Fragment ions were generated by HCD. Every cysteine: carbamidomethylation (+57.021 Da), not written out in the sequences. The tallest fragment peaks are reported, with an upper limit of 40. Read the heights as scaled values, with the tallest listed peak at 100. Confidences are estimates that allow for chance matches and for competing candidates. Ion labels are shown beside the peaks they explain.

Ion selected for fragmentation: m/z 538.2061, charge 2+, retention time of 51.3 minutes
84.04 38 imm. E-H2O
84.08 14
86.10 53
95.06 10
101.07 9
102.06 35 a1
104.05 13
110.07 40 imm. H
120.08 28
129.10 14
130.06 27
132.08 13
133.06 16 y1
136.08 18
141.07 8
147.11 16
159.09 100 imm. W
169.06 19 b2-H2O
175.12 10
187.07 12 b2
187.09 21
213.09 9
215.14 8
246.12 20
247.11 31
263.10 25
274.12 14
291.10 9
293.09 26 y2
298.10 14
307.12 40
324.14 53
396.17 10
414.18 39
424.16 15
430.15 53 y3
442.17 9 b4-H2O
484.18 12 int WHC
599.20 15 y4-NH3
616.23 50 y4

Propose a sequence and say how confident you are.
EGSWWHCN [0.99]

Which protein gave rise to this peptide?
E3 SUMO-protein ligase RanBP2 (RANBP2, P49792), residues 1352 to 1359.